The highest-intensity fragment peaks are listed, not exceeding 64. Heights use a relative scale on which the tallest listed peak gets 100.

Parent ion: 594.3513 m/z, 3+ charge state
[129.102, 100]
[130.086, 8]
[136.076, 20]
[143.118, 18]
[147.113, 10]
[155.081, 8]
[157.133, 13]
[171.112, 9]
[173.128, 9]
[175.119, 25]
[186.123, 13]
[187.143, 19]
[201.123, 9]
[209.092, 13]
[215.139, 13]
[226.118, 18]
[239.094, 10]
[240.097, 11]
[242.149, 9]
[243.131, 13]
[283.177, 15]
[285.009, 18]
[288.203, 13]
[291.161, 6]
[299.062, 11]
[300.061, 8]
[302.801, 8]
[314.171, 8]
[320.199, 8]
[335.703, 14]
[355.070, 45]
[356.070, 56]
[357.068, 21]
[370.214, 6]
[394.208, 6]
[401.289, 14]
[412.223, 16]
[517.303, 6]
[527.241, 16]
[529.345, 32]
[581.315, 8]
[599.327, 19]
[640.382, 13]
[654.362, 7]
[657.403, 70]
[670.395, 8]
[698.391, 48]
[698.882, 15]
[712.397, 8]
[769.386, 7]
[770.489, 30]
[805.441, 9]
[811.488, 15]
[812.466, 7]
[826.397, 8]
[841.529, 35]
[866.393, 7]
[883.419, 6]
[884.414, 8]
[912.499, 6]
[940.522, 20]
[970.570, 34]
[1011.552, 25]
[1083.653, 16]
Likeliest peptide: VNRQTVLEALQQLIR (0.99)
Mods: none; Molecular formula: C77H137N25O23; Mass error: +0.1 ppm; Share of listed intensity explained: 44%; Species: Mus musculus; Order not shown by the fragments: V1-R3, Q4-T5
Identified fragments:
mz,ion
657.403,y(5)+
698.391,b(6)+
841.529,y(7)+
970.570,y(8)+
529.345,y(4)+
770.489,y(6)+
1011.552,b(9)+
175.119,y(1)+
940.522,b(8)+
599.327,b(5)+
1083.653,y(9)+
811.488,b(7)+
401.289,y(3)+
288.203,y(2)+
186.123,a(2)+
640.382,y(5)-NH3+
242.149,internal-LQ
173.128,internal-TV-CO
201.123,internal-TV
314.171,internal-LEA
581.315,b(5)-H2O+
670.395,a(6)+
370.214,b(3)+
291.161,b(5)-H2O++

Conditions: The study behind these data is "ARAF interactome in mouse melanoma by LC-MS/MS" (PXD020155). The material is from Mus musculus. Recorded for this sample: strain: NRAS-mutated mouse melanoma cells; material: cultured melanoma cells; medium: HAM F-12 with 10% fetal bovine serum; extract: anti-ARAF immunoprecipitation, on-bead tryptic digest. The protease here was trypsin. Which instrument and fragmentation? Q Exactive HF-X and HCD.